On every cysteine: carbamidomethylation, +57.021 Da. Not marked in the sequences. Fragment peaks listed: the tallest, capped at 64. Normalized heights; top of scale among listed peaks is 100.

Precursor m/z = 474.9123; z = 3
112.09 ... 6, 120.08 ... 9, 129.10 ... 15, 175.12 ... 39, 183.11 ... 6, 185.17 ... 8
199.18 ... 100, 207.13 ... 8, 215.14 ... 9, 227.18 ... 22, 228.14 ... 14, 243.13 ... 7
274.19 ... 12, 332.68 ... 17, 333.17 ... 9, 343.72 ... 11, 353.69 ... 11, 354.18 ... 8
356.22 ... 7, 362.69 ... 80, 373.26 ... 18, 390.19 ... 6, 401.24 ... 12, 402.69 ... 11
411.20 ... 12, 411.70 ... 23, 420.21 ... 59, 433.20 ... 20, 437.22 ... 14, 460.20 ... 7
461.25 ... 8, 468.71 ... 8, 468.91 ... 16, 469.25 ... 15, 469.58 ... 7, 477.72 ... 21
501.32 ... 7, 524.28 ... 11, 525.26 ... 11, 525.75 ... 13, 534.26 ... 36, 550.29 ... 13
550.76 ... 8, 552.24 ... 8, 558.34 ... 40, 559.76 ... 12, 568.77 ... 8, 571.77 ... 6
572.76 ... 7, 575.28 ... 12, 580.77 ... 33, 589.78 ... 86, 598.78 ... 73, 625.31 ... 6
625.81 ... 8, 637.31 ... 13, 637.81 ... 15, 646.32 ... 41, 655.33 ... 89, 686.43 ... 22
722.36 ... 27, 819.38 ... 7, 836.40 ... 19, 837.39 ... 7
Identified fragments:
y1 +R	175.12
y2 +V	274.19
y3 +V	373.26
y4 +Q	501.32
y5 +G	558.34
y6 +K	686.43
y6 2+	343.72
y7 2+ +D	401.24
y8 2+ +D(ca)	477.72
y9 2+ +L	534.26
y10 2+ +E	598.78
y11 2+ +I	655.33
y11 3+	437.22
b2 +II	227.18
b3 +E	356.22
b7 2+	433.20
b10 2+ +GQV	575.28
y8-H2O 2+	468.71
y9-H2O 2+	525.26
y9-NH3 2+	525.75
y10-H2O 2+	589.78
y11-H2O 2+	646.32
a2	199.18
prec-H2O 3+	468.91
internal-IE-CO	215.14
internal-QV	228.14
internal-IE	243.13
imm(R-NH3)	112.09
Rank 1: IIELDDKGQVVR and a calcium ion in place of two protons (+37.947 Da), position not fixed by the fragments (confidence 0.90)
Protein: Gamma-butyrobetaine dioxygenase (BBOX1, O75936)
Organism: Homo sapiens

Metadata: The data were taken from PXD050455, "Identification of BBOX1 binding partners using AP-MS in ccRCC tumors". Sample species: Homo sapiens. The sample: material: cell-derived xenograft tumor; extract: HA-agarose immunoprecipitate, tryptic digest. Proteolysis was carried out with trypsin. Fragmentation was carried out by HCD, with Q Exactive HF as the instrument.